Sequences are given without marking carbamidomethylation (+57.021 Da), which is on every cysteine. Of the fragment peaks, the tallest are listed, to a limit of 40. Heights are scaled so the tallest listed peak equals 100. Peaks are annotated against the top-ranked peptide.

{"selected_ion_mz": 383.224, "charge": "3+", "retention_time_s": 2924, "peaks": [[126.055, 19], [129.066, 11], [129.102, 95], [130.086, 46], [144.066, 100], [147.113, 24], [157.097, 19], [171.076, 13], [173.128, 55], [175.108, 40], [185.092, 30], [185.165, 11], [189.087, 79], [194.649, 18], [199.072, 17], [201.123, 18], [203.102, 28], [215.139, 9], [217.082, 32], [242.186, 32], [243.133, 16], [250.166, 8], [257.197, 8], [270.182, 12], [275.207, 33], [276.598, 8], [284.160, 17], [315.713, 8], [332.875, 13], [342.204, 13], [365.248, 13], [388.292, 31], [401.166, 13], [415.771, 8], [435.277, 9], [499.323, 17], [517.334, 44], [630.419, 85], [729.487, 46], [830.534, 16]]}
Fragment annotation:
y1 +K	147.113
y2 +K	275.207
y3 +L	388.292
y3++	194.649
y4 +E	517.334
y5 +L	630.419
y5++	315.713
y6 +V	729.487
y6++	365.248
y7 +T	830.534
y7++	415.771
b2 +DT	217.082
y1-H2O	129.102
y1-NH3	130.086
y2-H2O	257.197
y4-H2O	499.323
y4-H2O++	250.166
b2-H2O	199.072
b4-H2O	401.166
a2	189.087
TV-CO internal	173.128
TT-CO internal	175.108
TT-H2O internal	185.092
TV internal	201.123
TT internal	203.102
LE-CO internal	215.139
LK internal	242.186
LE internal	243.133
VLE internal	342.204
Suggested sequence: DTTTVLELKK 0.99
Matched intensity: 79%; Bonds covered: 8 of 9; Protein: Elongin-B (LOC113493415, A0A7E5VFX1); Species: Trichoplusia ni; Residues whose order the peaks leave open: D1-T2

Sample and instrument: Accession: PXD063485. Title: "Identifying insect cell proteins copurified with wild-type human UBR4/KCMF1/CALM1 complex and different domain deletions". Material from Trichoplusia ni was analysed. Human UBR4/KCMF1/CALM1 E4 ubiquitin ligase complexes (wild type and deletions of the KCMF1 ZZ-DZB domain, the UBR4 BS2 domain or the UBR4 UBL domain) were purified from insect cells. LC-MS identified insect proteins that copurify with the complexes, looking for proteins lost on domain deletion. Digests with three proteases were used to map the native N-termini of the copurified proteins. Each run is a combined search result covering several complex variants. The sample: strain: High Five cells; material: purified recombinant human UBR4/KCMF1/CALM1 complex with copurified insect proteins; extract: HisTrap affinity and size-exclusion purification. Enzyme used for proteolysis: trypsin. Instrument used: Orbitrap Exploris 480. Fragmentation used: HCD.